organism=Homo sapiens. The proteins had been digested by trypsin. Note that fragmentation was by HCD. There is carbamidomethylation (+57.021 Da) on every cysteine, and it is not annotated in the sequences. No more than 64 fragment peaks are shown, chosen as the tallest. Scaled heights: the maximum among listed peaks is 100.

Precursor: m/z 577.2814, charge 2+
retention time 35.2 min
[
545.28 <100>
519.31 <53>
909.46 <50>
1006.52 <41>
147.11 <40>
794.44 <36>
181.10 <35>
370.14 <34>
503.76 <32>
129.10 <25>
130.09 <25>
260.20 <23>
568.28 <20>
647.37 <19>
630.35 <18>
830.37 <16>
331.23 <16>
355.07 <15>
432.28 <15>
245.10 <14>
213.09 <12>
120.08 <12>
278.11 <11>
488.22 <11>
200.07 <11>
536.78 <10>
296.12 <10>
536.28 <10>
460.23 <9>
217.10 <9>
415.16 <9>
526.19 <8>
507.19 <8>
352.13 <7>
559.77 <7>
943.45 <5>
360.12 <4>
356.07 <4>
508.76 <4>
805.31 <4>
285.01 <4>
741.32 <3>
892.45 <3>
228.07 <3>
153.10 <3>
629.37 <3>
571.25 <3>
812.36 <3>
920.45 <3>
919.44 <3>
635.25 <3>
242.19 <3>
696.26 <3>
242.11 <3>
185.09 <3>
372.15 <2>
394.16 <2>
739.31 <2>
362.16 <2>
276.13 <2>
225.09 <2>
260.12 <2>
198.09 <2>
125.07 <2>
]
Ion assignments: [(545.28, "parent-CH4SO++"), (519.31, "y5"), (909.46, "y8"), (1006.52, "y9"), (147.11, "y1"), (794.44, "y7"), (181.10, "b2-CH4SO"), (503.76, "y9++"), (129.10, "y1-H2O"), (130.09, "y1-NH3"), (260.20, "y2"), (568.28, "parent-H2O++"), (647.37, "y6"), (630.35, "y6-NH3"), (830.37, "b8-CH4SO"), (331.23, "y3"), (432.28, "y4"), (245.10, "b2"), (213.09, "PD internal"), (120.08, "imm F"), (488.22, "PDFQ internal"), (296.12, "b3-CH4SO"), (217.10, "a2"), (507.19, "b4"), (943.45, "b9-CH4SO"), (360.12, "b3"), (805.31, "b7-H2O"), (892.45, "y8-NH3"), (629.37, "y6-H2O"), (571.25, "b5-CH4SO"), (635.25, "b5"), (242.19, "y2-H2O"), (242.11, "STA-H2O internal"), (185.09, "PD-CO internal"), (276.13, "FQ internal"), (260.12, "STA internal")]
Candidate: M[Oxidation]PDFQSTALK
Estimated confidence: 0.99
Modifications: oxidation on M1
Mass error: -0.2 ppm
Cleavages seen: 9 of 9
Protein's organism: Homo sapiens